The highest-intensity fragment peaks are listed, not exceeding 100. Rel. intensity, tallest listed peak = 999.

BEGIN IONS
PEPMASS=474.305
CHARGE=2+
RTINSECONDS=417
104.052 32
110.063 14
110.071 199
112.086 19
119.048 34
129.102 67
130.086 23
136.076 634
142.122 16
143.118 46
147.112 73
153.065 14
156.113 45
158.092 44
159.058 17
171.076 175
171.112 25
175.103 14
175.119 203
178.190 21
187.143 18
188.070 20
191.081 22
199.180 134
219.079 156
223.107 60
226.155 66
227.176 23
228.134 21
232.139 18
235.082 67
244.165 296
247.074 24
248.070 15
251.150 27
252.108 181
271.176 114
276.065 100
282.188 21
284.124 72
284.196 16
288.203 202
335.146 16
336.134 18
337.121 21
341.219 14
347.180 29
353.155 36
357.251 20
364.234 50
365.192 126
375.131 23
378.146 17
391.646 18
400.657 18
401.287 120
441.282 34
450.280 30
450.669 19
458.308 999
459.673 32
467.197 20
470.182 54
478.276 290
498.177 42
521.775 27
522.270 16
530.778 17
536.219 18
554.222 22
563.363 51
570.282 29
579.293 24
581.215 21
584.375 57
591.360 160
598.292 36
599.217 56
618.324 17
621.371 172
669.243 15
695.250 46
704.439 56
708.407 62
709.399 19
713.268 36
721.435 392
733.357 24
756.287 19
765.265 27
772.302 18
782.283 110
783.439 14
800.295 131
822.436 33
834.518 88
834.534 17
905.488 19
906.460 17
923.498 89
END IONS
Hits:
1. LLHNILPK [99%]
Theoretical neutral mass: 946.5964 Da | Matched intensity: 30%
Fragment matches: 110.071 -> imm. H; 129.102 -> y1-H2O; 130.086 -> y1-NH3; 147.112 -> y1; 199.180 -> a2; 226.155 -> y2-H2O; 227.176 -> b2; 244.165 -> y2; 341.219 -> NIL internal; 357.251 -> y3; 364.234 -> b3; 365.192 -> LHN internal; 450.280 -> a4; 478.276 -> b4; 563.363 -> a5; 584.375 -> y5; 591.360 -> b5; 704.439 -> b6; 721.435 -> y6; 834.518 -> y7

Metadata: Sample details: material: cells. The protease used was trypsin. Run on Orbitrap Fusion Lumos.